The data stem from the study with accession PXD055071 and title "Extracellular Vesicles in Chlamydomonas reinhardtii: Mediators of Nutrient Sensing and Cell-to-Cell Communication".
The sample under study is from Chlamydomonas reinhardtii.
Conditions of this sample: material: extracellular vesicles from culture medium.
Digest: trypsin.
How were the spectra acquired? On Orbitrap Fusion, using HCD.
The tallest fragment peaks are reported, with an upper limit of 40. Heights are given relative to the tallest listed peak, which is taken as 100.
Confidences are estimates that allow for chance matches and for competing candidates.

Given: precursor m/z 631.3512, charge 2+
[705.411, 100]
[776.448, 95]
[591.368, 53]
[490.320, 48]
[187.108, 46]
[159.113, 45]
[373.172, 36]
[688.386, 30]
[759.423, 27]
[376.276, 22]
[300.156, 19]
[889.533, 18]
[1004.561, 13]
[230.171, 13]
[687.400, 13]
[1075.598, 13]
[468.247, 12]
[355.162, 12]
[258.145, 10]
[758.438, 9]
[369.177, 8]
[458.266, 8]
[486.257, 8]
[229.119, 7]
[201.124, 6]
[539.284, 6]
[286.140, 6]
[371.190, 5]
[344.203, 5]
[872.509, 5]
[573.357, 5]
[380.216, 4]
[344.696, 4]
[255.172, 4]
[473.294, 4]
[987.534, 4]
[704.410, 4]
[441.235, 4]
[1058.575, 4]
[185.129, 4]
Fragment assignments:
376.28 → y1
490.32 → y2
591.37 → y3
705.41 → y4
776.45 → y5
889.53 → y6
1004.56 → y7
1075.60 → y8
187.11 → b2
258.15 → b3
373.17 → b4
486.26 → b5
473.29 → y2-NH3
573.36 → y3-H2O
687.40 → y4-H2O
688.39 → y4-NH3
758.44 → y5-H2O
759.42 → y5-NH3
380.22 → y5-NH3^2+
872.51 → y6-NH3
987.53 → y7-NH3
1058.58 → y8-NH3
355.16 → b4-H2O
468.25 → b5-H2O
539.28 → b6-H2O
159.11 → a2
185.13 → internal LA
201.12 → internal DL-CO
229.12 → internal DL
286.14 → internal VAD
300.16 → internal ADL
230.17 → cleaved tag
Assignment: SVADLANTNK[+229.1629] (99%)
Modified residues: a TMT 6/10/11-plex tag on K10; Molecular formula: C50[13C]4H93N14[15N]O19; Monoisotopic mass: 1260.6877 Da; Explained intensity: 94%; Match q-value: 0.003; Residues the ladder does not order: S1-V2